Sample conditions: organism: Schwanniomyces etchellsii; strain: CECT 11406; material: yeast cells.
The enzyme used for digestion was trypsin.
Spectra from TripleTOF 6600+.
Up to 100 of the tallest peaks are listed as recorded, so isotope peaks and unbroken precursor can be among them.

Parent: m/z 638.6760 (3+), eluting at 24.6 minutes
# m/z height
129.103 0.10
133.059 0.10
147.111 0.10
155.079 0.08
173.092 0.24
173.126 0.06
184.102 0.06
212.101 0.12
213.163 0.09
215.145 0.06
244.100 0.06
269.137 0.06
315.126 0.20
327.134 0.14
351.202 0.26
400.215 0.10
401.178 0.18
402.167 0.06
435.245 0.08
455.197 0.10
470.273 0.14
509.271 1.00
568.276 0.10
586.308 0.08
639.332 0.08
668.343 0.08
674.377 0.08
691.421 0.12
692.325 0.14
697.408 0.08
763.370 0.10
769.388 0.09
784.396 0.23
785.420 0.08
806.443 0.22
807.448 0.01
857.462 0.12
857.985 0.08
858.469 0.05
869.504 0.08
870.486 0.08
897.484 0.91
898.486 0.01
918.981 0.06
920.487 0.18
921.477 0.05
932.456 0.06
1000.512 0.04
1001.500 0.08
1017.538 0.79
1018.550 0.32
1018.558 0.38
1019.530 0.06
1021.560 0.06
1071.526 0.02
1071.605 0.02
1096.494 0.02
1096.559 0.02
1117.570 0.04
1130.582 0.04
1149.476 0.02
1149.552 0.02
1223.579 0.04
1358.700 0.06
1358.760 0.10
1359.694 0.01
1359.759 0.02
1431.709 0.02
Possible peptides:
#1 AENLKPMLPNDQLVFGK, 99%
Formula: C86H140N22O25S
Theoretical neutral mass: 1913.0081 Da
Intensity explained: 58%
Bonds covered: 10 of 16
Precursor neutral mass: 1913.006 Da
Stretches of unproven order: A1-E2, L4-K5, P6-M7, Q12-V14, F15-G16
Assignments: y1-H2O+ = 129.103, y1+ = 147.111, a2+ = 173.092, internal-PN = 212.101, b3+ = 315.126, y3+ = 351.202, y9++ = 509.271, y6-NH3+ = 674.377, y6+ = 691.421, b7+ = 784.396, y7+ = 806.443, y7+ iso1 = 807.448, y15++ = 857.462, b8+ = 897.484, b8+ iso1 = 898.486, y8+ = 920.487, y9-NH3+ = 1000.512, y9+ = 1017.538, y9+ iso1 = 1018.550, y12+ = 1358.700, y12+ iso1 = 1359.694